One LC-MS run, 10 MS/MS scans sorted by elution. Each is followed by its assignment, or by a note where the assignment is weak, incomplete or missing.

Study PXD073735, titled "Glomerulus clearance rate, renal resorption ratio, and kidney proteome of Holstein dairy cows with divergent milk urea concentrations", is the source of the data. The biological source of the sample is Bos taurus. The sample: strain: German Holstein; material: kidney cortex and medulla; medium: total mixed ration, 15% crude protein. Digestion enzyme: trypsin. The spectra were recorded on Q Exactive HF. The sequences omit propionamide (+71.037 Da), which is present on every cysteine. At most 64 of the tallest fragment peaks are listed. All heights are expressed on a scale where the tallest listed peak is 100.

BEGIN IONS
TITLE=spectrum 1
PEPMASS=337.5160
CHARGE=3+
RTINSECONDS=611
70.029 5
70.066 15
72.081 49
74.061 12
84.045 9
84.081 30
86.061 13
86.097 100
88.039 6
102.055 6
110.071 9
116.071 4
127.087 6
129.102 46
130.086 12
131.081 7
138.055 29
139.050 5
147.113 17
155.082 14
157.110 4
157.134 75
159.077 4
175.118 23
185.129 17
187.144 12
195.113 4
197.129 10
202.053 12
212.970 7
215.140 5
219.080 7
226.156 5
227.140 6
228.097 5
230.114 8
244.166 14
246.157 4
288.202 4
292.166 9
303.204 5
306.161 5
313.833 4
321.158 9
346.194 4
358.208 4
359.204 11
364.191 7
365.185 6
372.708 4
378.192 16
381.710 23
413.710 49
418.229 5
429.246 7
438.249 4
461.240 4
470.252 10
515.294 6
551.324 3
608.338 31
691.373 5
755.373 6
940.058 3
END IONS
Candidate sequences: no peptide assigned

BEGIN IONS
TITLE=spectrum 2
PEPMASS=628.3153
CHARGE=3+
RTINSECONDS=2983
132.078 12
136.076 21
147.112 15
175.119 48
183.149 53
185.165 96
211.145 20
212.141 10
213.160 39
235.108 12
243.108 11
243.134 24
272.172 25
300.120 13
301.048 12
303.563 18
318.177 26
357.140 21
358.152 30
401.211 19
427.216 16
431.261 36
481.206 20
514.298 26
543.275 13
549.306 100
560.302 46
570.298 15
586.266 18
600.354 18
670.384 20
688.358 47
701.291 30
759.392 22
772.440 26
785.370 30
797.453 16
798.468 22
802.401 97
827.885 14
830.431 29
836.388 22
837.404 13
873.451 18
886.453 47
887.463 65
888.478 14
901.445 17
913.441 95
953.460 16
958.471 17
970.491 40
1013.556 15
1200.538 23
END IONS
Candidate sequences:
1) IVYGHLDDPANQEIE(+14.02)R [probable]
Fragment assignments: 802.401 = y6, 185.165 = a2, 913.441 = b8, 175.119 = y1, 688.358 = y5, 560.302 = y4, 970.491 = y8, 213.160 = b2, 431.261 = y3, 785.370 = y6-NH3, 358.152 = int YGH, 318.177 = y2, 243.134 = int EI, 1200.538 = y10, 136.076 = Imm-Y, 481.206 = int HLDD, 873.451 = y7, 953.460 = y8-NH3, 570.298 = b5, 543.275 = y9 2+, 243.108 = int NQ

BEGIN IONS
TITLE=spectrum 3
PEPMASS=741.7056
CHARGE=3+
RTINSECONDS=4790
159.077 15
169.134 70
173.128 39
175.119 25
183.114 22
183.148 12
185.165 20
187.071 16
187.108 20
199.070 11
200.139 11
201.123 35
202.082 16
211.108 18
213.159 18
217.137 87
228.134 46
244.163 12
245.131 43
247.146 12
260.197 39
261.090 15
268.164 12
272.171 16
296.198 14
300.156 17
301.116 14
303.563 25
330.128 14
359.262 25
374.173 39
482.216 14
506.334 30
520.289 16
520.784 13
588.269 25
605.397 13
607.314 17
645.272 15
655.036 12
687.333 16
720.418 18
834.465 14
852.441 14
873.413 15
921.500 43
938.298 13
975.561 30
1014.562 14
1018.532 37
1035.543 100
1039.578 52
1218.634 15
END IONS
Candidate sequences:
1) IMEVDVDANSLNSNDVFVLK as its M+1 isotope [secure]
Fragment assignments: 1035.543 = y9, 217.137 = a2, 228.134 = int LN, 921.500 = y8, 245.131 = b2, 173.128 = int SL-CO, 260.197 = y2, 374.173 = b3, 1018.532 = y9-NH3, 201.123 = int SL, 506.334 = y4, 359.262 = y3, 588.269 = b5, 183.114 = int SL-H2O, 185.165 = int VL-CO, 720.418 = y6, 213.159 = int VL, 687.333 = b6, 187.071 = int DA, 202.082 = int NS, 1218.634 = y11-NH3, 159.077 = int DA-CO, 873.413 = b8, 261.090 = int ME, 330.128 = int DVD, 834.465 = y7, 605.397 = y5, 200.139 = int LN-CO

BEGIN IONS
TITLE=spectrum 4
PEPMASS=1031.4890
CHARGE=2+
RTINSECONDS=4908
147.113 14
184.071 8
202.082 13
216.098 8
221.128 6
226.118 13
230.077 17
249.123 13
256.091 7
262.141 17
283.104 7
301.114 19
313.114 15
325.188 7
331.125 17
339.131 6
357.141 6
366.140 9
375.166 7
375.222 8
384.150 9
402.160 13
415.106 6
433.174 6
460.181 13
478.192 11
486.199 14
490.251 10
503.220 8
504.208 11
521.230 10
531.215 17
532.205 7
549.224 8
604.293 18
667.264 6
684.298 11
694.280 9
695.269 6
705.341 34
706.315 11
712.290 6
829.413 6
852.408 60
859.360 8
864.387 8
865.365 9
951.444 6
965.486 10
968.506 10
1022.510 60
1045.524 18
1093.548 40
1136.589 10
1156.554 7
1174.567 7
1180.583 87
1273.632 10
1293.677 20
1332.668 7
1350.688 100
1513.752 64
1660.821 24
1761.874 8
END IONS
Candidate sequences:
1) AN(+0.98)NTFYGLSAGIFTNDIDK [favoured]
2) ANN(+0.98)TFYGLSAGIFTNDIDK [outside chance]
Localization is not certain.
Fragment assignments for the first candidate: 1350.688 = y13, 1180.583 = y11, 1513.752 = y14, 1022.510 = y9, 852.408 = y7, 1093.548 = y10, 705.341 = y6, 1660.821 = y15, 1293.677 = y12, 301.114 = b3, 604.293 = y5, 531.215 = b5-H2O, 331.125 = int N(+0.98)NT, 230.077 = int N(+0.98)N, 262.141 = y2, 313.114 = int N(+0.98)NT-H2O, 147.113 = y1, 402.160 = b4, 249.123 = int TF, 202.082 = int N(+0.98)N-CO, 478.192 = int N(+0.98)NTF, 684.298 = a6, 965.486 = y8, 490.251 = y4, 865.365 = b8-NH3, 384.150 = b4-H2O, 694.280 = b6-H2O, 1761.874 = y16, 375.222 = y3, 549.224 = b5, 864.387 = b8-H2O, 216.098 = int NT, 532.205 = b5-NH3, 1332.668 = y13-H2O, 283.104 = b3-H2O, 221.128 = int TF-CO, 695.269 = b6-NH3, 712.290 = b6

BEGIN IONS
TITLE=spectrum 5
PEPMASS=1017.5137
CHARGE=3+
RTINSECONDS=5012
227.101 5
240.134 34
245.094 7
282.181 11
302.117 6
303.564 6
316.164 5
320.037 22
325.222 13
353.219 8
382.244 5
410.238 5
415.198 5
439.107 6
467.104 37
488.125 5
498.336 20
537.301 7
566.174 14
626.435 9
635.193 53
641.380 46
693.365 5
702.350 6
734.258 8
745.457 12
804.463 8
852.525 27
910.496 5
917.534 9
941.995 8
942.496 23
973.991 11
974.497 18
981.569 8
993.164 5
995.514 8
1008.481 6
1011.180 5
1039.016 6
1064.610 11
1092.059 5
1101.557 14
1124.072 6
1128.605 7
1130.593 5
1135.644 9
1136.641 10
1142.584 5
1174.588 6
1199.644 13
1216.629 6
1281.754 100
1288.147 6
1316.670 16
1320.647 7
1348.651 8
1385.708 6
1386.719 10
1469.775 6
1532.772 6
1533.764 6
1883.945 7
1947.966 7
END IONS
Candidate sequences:
1) APALGGSFTGLEPMGLFWAMEPEKPFLR as its M+1 isotope [uncertain]
Fragment assignments: 240.134 = b3, 1101.557 = b12, 325.222 = a4, 1386.719 = y11-H2O isotope, 353.219 = b4, 1320.647 = y23 2+, 1533.764 = y12-NH3, 1385.708 = y11-H2O, 1532.772 = y12-H2O, 702.350 = y11 2+, 382.244 = a5, 1011.180 = precursor-H2O 3+, 410.238 = b5

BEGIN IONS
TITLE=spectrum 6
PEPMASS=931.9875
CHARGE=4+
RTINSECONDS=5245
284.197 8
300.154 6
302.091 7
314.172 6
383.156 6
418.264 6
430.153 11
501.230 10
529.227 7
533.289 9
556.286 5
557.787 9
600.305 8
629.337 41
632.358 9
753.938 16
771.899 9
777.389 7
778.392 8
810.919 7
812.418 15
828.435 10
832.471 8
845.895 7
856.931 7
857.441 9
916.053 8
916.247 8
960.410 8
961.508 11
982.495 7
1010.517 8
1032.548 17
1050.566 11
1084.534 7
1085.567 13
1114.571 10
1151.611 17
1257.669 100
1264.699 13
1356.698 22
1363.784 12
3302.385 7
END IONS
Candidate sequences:
1) KLGGDTTQLEALEWLGLLGDEQVPQAESLVDALSK as its M+1 isotope [probable]
Fragment assignments: 1257.669 = y12, 629.337 = y12 2+, 1356.698 = b13, 1032.548 = y10, 961.508 = y9, 430.153 = int GDEQ, 1114.571 = b11, 828.435 = b15 2+, 533.289 = y5, 632.358 = y6, 557.787 = b11 2+, 771.899 = b14 2+, 284.197 = int LGL, 832.471 = y8, 856.931 = b16 2+, 418.264 = y4, 314.172 = int LEA, 300.154 = int DAL

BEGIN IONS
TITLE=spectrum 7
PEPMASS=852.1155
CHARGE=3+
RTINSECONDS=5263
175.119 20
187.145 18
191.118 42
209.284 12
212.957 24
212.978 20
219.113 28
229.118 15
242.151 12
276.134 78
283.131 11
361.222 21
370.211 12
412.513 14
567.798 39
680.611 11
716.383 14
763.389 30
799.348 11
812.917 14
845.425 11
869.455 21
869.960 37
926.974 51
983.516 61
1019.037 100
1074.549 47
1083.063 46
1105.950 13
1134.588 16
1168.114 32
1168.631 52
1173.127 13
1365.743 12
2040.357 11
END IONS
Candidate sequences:
1) AFGLQAIDLVYIDFRDEEGLLR as its M+1 isotope [secure]
Fragment assignments: 1019.037 = y17 2+, 276.134 = b3, 983.516 = y16 2+, 926.974 = y15 2+, 1074.549 = y18-NH3 2+, 1083.063 = y18 2+, 191.118 = a2, 567.798 = y9 2+, 869.960 = y14 2+ isotope, 1168.114 = y20 2+, 763.389 = y12 2+, 219.113 = b2, 869.455 = y14 2+, 175.119 = y1, 1134.588 = y9, 229.118 = int ID, 716.383 = y6, 812.917 = y13 2+, 370.211 = int GLQA, 242.151 = int LQ

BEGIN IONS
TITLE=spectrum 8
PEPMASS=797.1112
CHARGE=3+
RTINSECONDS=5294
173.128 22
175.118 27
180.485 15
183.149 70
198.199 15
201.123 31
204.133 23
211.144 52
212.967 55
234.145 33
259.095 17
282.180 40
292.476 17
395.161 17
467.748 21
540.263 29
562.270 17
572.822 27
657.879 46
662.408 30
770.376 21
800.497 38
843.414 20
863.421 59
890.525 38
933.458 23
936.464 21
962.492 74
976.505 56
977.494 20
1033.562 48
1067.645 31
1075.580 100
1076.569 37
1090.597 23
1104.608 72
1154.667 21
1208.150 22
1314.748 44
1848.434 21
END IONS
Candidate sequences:
1) VPTAHLEDVLPLAE(+14.02)DITTILSK [uncertain]
Fragment assignments: 1075.580 = b10, 962.492 = b9, 1104.608 = y10, 863.421 = b8, 1033.562 = y9, 657.879 = y12 2+, 1314.748 = y12, 282.180 = int PLA, 890.525 = y8, 234.145 = y2, 662.408 = y6, 540.263 = int PLAE(+14.02)D

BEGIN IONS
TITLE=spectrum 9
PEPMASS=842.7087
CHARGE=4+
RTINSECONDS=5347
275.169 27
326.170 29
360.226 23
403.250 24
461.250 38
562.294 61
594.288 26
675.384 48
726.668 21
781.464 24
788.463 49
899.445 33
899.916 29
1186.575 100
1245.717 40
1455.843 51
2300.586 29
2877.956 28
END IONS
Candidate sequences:
1) LGMAPFHFWVPEVTQGIPLSSGLILLTWQK as its M+2 isotope [probable]
Fragment assignments: 1186.575 = b10, 562.294 = y4, 1455.843 = y13, 788.463 = y6, 675.384 = y5, 1245.717 = y11, 461.250 = y3, 899.445 = b16 2+, 326.170 = int VPE, 275.169 = y2

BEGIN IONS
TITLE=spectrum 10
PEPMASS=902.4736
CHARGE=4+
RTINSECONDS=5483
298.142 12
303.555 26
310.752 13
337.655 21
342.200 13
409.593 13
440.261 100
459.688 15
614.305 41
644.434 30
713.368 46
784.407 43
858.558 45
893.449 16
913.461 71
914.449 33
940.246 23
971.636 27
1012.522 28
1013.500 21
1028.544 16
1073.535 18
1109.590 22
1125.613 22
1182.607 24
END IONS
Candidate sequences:
1) AEQGPVVDTVLALLEKLEEEESVLVEAVCPPAR as its M+3 isotope [favoured]
2) AEQ(+0.98)GPVVDTVLALLEKLEEEESVLVEAVCPPAR as its M+2 isotope [outside chance]
A deamidated peptide is hard to tell from a heavier isotope of the unmodified one.
Fragment assignments for the first candidate: 440.261 = y4, 913.461 = y8, 713.368 = y6, 784.407 = y7, 614.305 = y5, 914.449 = y16 2+, 1012.522 = y9, 1109.590 = b11, 1125.613 = y10, 342.200 = int LVE